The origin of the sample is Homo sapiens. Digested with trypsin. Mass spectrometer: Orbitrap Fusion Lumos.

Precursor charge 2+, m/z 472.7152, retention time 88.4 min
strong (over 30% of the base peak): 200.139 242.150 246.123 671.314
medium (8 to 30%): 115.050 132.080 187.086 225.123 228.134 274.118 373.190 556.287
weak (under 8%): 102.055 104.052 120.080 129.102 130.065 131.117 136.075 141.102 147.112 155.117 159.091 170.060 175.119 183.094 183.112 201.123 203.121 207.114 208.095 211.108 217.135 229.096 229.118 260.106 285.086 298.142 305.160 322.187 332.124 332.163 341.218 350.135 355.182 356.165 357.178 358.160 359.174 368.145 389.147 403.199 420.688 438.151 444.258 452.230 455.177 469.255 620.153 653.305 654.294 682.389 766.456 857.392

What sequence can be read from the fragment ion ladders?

A neutral mass of 943.416 Da follows from the precursor at m/z 472.7152 with charge 2+.

For the y series, read from the C-terminus and start from water plus a proton (19.018):
y1 175.119: +156.101 = R
y2 322.187: +147.068 = F
y3 469.255: +147.068 = F
y4 556.287: +87.032 = S
y5 671.314: +115.027 = D
y6 857.392: +186.078 = W
Remainder from the last y ion to MH+: 87.03 = S

The b ions, taken from the N-terminus, build up from a proton (1.007):
b2 274.118: +273.111 = a mass that would fit C(+57.02) + L/I, or S + W
b3 389.147: +115.029 = D

Peptide: SWDSFFR | calculated mass: 943.419 Da.

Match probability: 99%
What each peak is:
120.080,imm F
159.091,imm W
175.119,y1
246.123,a2
274.118,b2
305.160,y2-17
322.187,y2
332.124,internal DSF-18
350.135,internal DSF
389.147,b3
420.688,y6-17^2
452.230,y3-17
469.255,y3
556.287,y4
653.305,y5-18
671.314,y5
857.392,y6